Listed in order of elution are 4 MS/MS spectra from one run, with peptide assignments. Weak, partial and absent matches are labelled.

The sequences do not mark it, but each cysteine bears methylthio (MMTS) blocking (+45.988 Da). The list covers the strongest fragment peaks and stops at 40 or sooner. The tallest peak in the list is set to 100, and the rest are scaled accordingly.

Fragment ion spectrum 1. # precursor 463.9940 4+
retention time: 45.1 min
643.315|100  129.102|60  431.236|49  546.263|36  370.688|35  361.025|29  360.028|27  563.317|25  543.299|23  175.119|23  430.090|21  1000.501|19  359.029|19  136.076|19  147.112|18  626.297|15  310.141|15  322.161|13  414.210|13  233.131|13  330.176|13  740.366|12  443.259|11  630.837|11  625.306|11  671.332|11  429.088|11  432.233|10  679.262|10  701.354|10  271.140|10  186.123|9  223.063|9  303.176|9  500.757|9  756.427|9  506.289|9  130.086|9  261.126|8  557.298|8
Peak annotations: 175.119 -> y1 +R | 303.176 -> y2 +Q | 431.236 -> y3 +Q | 546.263 -> y4 +D | 643.315 -> y5 +P | 322.161 -> y5^2 | 740.366 -> y6 +P | 370.688 -> y6^2 | 330.176 -> b2 +SK(+114.04) | 443.259 -> b3 +I | 1000.501 -> b8 | 500.757 -> b8^2 | 557.298 -> b9^2 +I | 414.210 -> y3-17 | 625.306 -> y5-18 | 310.141 -> internal PPD
First choice: SK(+114.04)IQDKEGIPPDQQR 85%
Chemical formula: C77H129N25O28
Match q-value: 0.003

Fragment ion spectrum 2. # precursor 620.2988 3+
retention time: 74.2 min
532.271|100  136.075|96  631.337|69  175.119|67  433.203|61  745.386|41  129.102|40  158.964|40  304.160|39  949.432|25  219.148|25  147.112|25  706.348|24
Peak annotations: 175.119 -> y1 +R | 304.160 -> y2 +E | 433.203 -> y3 +E | 532.271 -> y4 +V | 631.337 -> y5 +V | 745.386 -> y6 +N | 706.348 -> b6 | 949.432 -> b8 +EN | 136.075 -> immonium Y
First choice: KSTQNFENYNVVEER at M+2 99%
Chemical formula: C79H121N23O29
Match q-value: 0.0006

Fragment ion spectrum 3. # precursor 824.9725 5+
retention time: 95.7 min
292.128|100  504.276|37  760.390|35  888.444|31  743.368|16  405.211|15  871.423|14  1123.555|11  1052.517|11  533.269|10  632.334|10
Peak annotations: 504.276 -> y4 | 632.334 -> y5 +Q | 760.390 -> y6 +Q | 888.444 -> y7 +Q | 292.128 -> b2 +YQ | 405.211 -> b3 +L | 533.269 -> b4 +Q | 743.368 -> y6-17 | 871.423 -> y7-17
First choice: YQLQPDDSHYDEEREASKLDPTSYEAYQQQTQQK at M+2 50%; YQLQ(+0.98)PDDSHYDEEREASKLDPTSYEAYQQQTQQK at M+1 5%
Deamidation and a 13C precursor both add about 1 Da.

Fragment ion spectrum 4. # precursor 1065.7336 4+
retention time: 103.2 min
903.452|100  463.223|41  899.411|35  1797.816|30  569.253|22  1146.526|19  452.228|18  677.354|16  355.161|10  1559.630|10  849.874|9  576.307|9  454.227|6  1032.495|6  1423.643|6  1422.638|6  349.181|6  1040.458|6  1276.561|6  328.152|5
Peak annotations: 349.181 -> y3 +SSR | 463.223 -> y4 +N | 576.307 -> y5 +I | 677.354 -> y6 +T | 903.452 -> y8 +PE | 452.228 -> y8^2 | 1032.495 -> y9 +E | 1146.526 -> y10 +N | 1422.638 -> y12 +FE | 849.874 -> b15^2 | 1797.816 -> b16 +V | 899.411 -> b16^2 | 355.161 -> internal PQE | 454.227 -> internal VPQE | 569.253 -> internal PQEVD | 1423.643 -> y12 isotope
First choice: SNDETKELHQQESTAVPQEVDVNEEFENEPETINSSR at M+1 85%
Chemical formula: C175H272N50O74
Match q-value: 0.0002

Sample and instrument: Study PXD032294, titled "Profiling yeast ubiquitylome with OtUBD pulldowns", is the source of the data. Species: Saccharomyces cerevisiae. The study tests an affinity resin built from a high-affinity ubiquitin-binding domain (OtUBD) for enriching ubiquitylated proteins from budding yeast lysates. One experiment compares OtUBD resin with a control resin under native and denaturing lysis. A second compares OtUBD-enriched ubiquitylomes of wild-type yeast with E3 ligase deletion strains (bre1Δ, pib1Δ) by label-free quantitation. Recorded for this sample: material: whole cell lysate, affinity pulldown eluate; medium: YPD; time: mid-exponential phase. enzyme=trypsin. Analysis was carried out on Q Exactive.